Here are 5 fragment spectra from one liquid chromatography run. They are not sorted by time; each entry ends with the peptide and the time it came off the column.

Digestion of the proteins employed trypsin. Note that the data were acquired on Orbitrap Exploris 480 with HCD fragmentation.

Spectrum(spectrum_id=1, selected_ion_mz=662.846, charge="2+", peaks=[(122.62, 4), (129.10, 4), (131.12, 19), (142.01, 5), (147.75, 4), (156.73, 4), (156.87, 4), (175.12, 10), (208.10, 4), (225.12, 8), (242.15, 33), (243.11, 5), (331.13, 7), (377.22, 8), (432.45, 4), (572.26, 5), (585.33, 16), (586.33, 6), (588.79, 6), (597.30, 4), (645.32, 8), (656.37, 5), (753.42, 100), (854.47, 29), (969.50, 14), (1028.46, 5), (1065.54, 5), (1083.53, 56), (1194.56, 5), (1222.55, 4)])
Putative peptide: LQNDTPAPAIER (99%)
Identified fragments:
| m/z | ion |
|---|---|
| 175.12 | y1 |
| 225.12 | b2-NH3 |
| 242.15 | b2 |
| 243.11 | internal-QN |
| 331.13 | internal-NDT |
| 377.22 | y7^2 |
| 572.26 | b5 |
| 585.33 | y5 |
| 597.30 | y11-H2O^2 |
| 656.37 | y6 |
| 753.42 | y7 |
| 854.47 | y8 |
| 969.50 | y9 |
| 1065.54 | y10-H2O |
| 1083.53 | y10 |
| 1194.56 | y11-NH3 |
RT: 20.5 min

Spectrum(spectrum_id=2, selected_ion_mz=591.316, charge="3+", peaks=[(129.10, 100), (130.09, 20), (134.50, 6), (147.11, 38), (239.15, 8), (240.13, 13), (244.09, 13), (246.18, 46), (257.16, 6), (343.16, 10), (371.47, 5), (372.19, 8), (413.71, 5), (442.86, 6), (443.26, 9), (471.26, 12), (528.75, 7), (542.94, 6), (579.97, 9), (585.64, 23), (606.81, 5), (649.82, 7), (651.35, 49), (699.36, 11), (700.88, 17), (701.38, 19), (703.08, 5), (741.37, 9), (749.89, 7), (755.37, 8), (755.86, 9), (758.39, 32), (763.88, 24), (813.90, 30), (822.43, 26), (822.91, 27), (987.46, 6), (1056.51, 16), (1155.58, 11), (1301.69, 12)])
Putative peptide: KQDVPAFRPGDSVEVK (99%)
Identified fragments:
| m/z | ion |
|---|---|
| 129.10 | y1-H2O |
| 130.09 | y1-NH3 |
| 147.11 | y1 |
| 239.15 | b2-H2O |
| 240.13 | b2-NH3 |
| 244.09 | internal-QD |
| 246.18 | y2 |
| 257.16 | b2 |
| 343.16 | internal-QDV |
| 372.19 | b3 |
| 443.26 | a4 |
| 471.26 | b4 |
| 585.64 | parent-NH3^3 |
| 649.82 | b12^2 |
| 651.35 | y12^2 |
| 699.36 | b13^2 |
| 700.88 | y13^2 |
| 701.38 | y13^2 isotope |
| 749.89 | y14-NH3^2 |
| 755.37 | b14-NH3^2 |
| 758.39 | y14^2 |
| 763.88 | b14^2 |
| 813.90 | y15-NH3^2 |
| 822.43 | y15^2 |
| 1301.69 | y12 |
RT: 24.4 min

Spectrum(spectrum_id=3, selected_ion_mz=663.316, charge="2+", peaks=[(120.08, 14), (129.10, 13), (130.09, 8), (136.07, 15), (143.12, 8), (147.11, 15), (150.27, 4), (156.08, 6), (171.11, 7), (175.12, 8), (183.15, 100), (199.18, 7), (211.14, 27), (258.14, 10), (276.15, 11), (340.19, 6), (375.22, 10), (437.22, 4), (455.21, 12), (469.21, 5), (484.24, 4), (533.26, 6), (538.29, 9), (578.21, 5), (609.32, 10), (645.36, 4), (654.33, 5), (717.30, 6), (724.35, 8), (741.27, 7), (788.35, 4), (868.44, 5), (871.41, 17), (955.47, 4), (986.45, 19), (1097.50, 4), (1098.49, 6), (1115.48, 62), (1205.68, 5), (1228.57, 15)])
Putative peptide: PIEDFDAYVEK (99%)
Identified fragments:
| m/z | ion |
|---|---|
| 120.08 | imm F |
| 129.10 | y1-H2O |
| 130.09 | y1-NH3 |
| 136.07 | imm Y |
| 147.11 | y1 |
| 183.15 | a2 |
| 211.14 | b2 |
| 258.14 | y2-H2O |
| 276.15 | y2 |
| 340.19 | b3 |
| 375.22 | y3 |
| 455.21 | b4 |
| 538.29 | y4 |
| 609.32 | y5 |
| 717.30 | b6 |
| 724.35 | y6 |
| 788.35 | b7 |
| 871.41 | y7 |
| 986.45 | y8 |
| 1115.48 | y9 |
| 1228.57 | y10 |
RT: 35.5 min

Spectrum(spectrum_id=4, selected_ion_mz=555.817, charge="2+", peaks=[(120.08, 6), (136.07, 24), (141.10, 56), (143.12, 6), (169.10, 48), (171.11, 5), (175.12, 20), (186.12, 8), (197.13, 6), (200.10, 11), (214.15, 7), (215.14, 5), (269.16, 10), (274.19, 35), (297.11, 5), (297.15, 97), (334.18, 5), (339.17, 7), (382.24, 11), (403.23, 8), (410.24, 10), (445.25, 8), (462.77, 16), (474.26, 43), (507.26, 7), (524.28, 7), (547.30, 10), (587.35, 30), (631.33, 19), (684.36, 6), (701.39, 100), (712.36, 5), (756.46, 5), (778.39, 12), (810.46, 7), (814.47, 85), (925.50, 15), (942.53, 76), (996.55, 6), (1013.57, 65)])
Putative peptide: PAQINIAEVR (99%)
Identified fragments:
| m/z | ion |
|---|---|
| 141.10 | a2 |
| 169.10 | b2 |
| 175.12 | y1 |
| 200.10 | internal-AQ |
| 269.16 | a3 |
| 274.19 | y2 |
| 297.15 | b3 |
| 382.24 | a4 |
| 403.23 | y3 |
| 410.24 | b4 |
| 462.77 | y8-H2O^2 |
| 474.26 | y4 |
| 524.28 | b5 |
| 547.30 | parent-NH3^2 |
| 587.35 | y5 |
| 684.36 | y6-NH3 |
| 701.39 | y6 |
| 814.47 | y7 |
| 925.50 | y8-NH3 |
| 942.53 | y8 |
| 996.55 | y9-NH3 |
| 1013.57 | y9 |
RT: 44.2 min

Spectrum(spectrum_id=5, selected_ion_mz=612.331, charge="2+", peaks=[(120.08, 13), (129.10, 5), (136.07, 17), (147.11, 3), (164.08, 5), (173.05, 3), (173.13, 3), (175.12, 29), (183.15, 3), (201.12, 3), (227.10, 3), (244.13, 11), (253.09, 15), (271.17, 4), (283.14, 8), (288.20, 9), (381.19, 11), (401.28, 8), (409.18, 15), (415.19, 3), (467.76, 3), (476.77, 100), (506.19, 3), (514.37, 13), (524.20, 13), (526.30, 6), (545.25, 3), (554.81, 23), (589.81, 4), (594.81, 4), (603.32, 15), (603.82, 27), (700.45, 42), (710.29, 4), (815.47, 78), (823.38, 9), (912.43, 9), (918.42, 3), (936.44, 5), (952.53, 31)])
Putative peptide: N[Deamidated]GVHDWLLLR (99%)
Identified fragments:
| m/z | ion |
|---|---|
| 173.05 | b2 |
| 175.12 | y1 |
| 244.13 | a3 |
| 253.09 | internal-HD |
| 271.17 | y2-NH3 |
| 288.20 | y2 |
| 381.19 | a4 |
| 401.28 | y3 |
| 409.18 | b4 |
| 415.19 | internal-DWL |
| 467.76 | y7-H2O^2 |
| 476.77 | y7^2 |
| 514.37 | y4 |
| 524.20 | b5 |
| 526.30 | y8^2 |
| 554.81 | y9^2 |
| 603.32 | parent-H2O^2 |
| 603.82 | parent-NH3^2 |
| 700.45 | y5 |
| 710.29 | b6 |
| 815.47 | y6 |
| 952.53 | y7 |
RT: 44.8 min